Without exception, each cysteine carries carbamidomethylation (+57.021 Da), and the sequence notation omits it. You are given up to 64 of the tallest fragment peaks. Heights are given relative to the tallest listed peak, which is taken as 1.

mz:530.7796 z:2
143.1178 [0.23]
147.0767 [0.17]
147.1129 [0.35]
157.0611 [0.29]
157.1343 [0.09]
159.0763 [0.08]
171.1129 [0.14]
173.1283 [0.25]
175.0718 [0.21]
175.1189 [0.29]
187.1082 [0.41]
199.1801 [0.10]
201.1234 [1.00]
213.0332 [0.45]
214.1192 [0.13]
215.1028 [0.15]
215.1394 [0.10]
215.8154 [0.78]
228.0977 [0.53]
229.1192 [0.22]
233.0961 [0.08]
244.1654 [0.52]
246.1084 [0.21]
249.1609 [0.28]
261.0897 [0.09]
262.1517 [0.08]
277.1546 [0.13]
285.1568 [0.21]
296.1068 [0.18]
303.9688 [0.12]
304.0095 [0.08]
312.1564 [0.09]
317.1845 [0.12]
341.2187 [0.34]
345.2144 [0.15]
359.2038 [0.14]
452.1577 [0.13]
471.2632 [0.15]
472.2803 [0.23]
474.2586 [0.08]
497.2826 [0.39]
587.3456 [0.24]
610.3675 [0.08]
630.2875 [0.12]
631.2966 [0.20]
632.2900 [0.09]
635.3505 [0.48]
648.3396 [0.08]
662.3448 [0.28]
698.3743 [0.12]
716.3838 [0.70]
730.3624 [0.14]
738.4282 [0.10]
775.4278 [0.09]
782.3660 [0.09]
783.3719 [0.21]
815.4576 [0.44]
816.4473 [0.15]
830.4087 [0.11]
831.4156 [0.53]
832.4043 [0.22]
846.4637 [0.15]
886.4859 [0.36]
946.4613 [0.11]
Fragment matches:
y(1)+	147.11
y(2)+	244.17
y(3)+	345.21
y(4)+	474.26
y(5)+	587.35
y(6)+	716.38
y(7)+	815.46
y(8)+	886.49
b(2)+	175.07
b(3)+	246.11
y(6)-H2O+	698.37
b(2)-H2O+	157.06
b(3)-H2O+	228.10
a(2)+	147.08
Match: SSAVELETPK
Conf.: firm, 99%
Mods: none
Formula: C45H77N11O18
Matched intensity: 29%
Bond coverage: 8 of 9
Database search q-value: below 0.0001
Species: Bos taurus
Measured neutral mass: 1059.545 Da

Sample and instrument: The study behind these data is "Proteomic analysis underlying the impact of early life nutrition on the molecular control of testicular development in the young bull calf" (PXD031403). Sample: Bos taurus. Sample conditions: material: testes parenchyma. Protease for the digest: trypsin. The fragmentation method was HCD, and the measurements were made on Q Exactive.